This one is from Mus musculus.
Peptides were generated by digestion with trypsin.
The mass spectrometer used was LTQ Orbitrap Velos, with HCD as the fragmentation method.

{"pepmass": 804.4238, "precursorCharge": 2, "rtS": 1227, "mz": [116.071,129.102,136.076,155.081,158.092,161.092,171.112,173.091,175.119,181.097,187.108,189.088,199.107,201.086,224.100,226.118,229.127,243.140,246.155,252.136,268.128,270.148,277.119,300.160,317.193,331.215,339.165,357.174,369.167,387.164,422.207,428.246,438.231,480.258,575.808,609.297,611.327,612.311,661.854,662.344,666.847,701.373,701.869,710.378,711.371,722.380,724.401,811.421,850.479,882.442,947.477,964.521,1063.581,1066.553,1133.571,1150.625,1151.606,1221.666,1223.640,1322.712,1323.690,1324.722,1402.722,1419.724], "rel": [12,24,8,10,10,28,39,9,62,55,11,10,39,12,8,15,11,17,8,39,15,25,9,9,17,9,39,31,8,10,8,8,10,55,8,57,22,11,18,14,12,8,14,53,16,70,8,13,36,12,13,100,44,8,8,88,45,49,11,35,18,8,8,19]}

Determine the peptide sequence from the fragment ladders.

The precursor's neutral mass is 1606.833 Da, given m/z 804.4238 and charge 2+.

Starting from water plus a proton (19.018), the y series reads from the C-terminus:
y1 175.119: +156.101 = R
y2 246.155: +71.036 = A
y3 317.193: +71.038 = A
y4 480.258: +163.065 = Y
y5 609.297: +129.039 = E
y6 722.380: +113.083 = L/I
y7 850.479: +128.099 = K
y8 964.521: +114.042 = N
y9 1063.581: +99.060 = V
y10 1150.625: +87.044 = S
y11 1221.666: +71.041 = A
y12 1322.712: +101.046 = T
MH+ minus the last y ion: 285.13 = a gap that may be E + R, or V + W (this step gives no order)

Sequence with mass gaps: [gap 285.13]TASVNKLEYAAR. L is written for L/I.

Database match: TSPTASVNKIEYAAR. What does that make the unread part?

285.13 Da is TSP, whose residues add up to 285.132.
Peptide mass: 1606.831 Da (calculated).

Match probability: 99%
Annotation: 964.521 y8 | 1150.625 y10 | 722.380 y6 | 175.119 y1 | 609.297 y5 | 480.258 y4 | 181.097 internal PT-H2O | 710.378 y13^2+ | 1221.666 y11 | 1063.581 y9 | 171.112 internal PT-CO | 199.107 internal PT | 850.479 y7 | 1322.712 y12 | 357.174 internal SPTA | 161.092 a2 | 611.327 y11^2+ | 661.854 y12^2+ | 317.193 y3 | 268.128 b3-H2O | 701.869 y13-NH3^2+ | 947.477 y8-NH3 | 187.108 internal SV | 229.127 y2-NH3 | 189.088 b2 | 155.081 internal TA-H2O | 158.092 y1-NH3 | 173.091 internal TA | 575.808 y10^2+ | 246.155 y2 | 701.373 y13-H2O^2+ | 1402.722 y13-NH3 | 136.076 imm(Y)